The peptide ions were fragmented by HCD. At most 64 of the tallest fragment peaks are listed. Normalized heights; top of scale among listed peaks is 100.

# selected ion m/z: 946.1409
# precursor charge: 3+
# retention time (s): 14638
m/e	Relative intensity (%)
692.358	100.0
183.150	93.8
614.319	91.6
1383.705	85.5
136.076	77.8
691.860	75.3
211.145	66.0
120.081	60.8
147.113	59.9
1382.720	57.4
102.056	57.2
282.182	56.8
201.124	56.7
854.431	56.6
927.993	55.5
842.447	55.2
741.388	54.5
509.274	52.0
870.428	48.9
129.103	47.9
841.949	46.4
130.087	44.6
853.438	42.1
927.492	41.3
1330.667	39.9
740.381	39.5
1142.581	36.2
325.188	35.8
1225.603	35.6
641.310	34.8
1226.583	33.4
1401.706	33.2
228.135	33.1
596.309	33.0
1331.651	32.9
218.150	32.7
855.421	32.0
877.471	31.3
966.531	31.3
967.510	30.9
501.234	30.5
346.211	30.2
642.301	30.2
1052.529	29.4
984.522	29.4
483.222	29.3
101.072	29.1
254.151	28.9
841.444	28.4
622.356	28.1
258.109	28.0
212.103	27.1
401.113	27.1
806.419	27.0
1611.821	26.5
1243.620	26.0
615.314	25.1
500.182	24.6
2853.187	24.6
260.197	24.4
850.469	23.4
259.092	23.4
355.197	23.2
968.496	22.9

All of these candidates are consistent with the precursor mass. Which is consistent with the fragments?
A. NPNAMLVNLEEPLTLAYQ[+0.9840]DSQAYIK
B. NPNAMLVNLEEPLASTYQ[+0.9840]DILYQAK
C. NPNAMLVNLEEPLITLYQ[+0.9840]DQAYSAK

It is B, NPNAMLVNLEEPLASTYQ[+0.9840]DILYQAK.

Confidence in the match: firm, 99%
What each peak is:
101.072,Imm-Q
102.056,Imm-E
129.103,y1-H2O
130.087,y1-NH3
136.076,Imm-Y
147.113,y1
201.124,y2-NH3
212.103,b2
218.150,y2
282.182,PLA internal
346.211,y3
509.274,y4
622.356,y5
641.310,b6
740.381,b7
806.419,y14++
850.469,y7
854.431,b8
967.510,b9
1142.581,y9
1225.603,b11
1226.583,y10-NH3
1243.620,y10
1330.667,y11
1383.705,y12-H2O
1401.706,y12
1611.821,y14